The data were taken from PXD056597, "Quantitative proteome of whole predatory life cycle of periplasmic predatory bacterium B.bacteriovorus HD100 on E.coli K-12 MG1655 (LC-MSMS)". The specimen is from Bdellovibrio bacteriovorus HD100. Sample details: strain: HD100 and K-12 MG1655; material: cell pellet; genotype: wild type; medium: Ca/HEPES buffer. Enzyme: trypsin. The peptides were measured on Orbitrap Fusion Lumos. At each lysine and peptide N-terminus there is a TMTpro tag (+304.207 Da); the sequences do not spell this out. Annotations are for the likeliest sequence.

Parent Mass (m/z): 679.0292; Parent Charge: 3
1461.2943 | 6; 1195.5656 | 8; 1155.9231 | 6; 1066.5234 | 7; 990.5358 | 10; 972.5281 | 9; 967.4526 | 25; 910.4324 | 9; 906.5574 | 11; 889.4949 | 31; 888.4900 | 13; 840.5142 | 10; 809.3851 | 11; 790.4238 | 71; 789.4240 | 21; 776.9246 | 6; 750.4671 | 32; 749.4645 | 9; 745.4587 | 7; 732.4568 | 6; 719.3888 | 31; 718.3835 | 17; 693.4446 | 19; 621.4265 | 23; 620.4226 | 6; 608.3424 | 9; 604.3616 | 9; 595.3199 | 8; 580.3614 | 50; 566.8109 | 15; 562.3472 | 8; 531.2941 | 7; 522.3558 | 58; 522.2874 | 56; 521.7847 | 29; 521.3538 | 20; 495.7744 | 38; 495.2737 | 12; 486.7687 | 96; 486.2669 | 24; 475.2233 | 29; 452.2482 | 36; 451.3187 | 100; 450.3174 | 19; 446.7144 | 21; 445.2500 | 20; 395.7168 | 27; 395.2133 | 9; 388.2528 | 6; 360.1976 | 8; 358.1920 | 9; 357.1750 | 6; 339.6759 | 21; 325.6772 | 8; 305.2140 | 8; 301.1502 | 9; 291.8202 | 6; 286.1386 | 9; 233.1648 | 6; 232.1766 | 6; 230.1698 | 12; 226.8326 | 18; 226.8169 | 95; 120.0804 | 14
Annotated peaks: 451.3187 = y1; 580.3614 = y2; 452.2482 = b1; 967.4526 = b6; 693.4446 = y3; 120.0804 = Imm-F; 809.3851 = b4; 840.5142 = y4; 286.1386 = int. GVE; 910.4324 = b5; 562.3472 = y2-H2O; 1195.5656 = b8; 305.2140 = whole tag; 1066.5234 = b7; 531.2941 = b2-H2O
Proposed sequence: M[Oxidation]PEMTGVEFLEK
Certainty: very strong
Modified residues: oxidation on M1
Formula: C78[13C]14H149N15[15N]4O27S2
Monoisotopic mass: 2034.0663 Da
Precursor error: -0.3 ppm
Matched intensity: 24%
Bond coverage: 9 of 11
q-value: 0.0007
Neutral mass: 2034.066 Da
Order not shown by the fragments: P2-M4